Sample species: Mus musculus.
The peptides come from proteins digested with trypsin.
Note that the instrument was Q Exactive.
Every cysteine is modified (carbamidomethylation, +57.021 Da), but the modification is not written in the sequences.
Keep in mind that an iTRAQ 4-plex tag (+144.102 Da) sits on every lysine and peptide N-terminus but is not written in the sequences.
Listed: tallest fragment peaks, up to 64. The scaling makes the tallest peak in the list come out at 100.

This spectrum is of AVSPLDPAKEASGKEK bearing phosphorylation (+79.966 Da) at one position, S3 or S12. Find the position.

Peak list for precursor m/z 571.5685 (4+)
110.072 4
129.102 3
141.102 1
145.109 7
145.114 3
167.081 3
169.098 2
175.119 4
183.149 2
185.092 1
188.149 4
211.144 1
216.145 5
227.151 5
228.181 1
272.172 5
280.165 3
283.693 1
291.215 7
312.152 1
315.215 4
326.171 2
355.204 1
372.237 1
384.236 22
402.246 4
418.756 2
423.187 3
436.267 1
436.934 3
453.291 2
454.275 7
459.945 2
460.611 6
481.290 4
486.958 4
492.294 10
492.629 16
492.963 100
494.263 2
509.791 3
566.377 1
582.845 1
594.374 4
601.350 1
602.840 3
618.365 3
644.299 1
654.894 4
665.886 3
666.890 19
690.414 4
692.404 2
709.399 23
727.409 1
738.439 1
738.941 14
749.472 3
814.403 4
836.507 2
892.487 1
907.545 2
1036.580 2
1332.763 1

Site: S3. Peptide: AVS(ph)PLDPAKEASGKEK. y6^2 at 454.275, y10^3 at 492.963 and y10^2 at 738.941 can be matched with the modification on S3, but not with it on S12.

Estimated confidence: 99%
Matched peaks: 141.102 is internal PA-CO, 145.109 is tag ion, 169.098 is internal PA, 183.149 is internal PL-CO, 188.149 is a1, 211.144 is internal PL, 216.145 is b1, 291.215 is y1, 315.215 is b2, 326.171 is internal PLD, 384.236 is b3-H3PO4, 402.246 is y2-H2O, 418.756 is y5^2, 436.934 is y8^3, 454.275 is y6^2, 460.611 is y9^3, 481.290 is b4-H3PO4, 492.963 is y10^3, 494.263 is internal PLDPA, 509.791 is y7-H2O^2, 594.374 is b5-H3PO4, 601.350 is y13^3, 654.894 is y8^2, 690.414 is y9^2, 709.399 is b6-H3PO4, 738.941 is y10^2, 749.472 is y4, 836.507 is y5, 907.545 is y6, 1036.580 is y7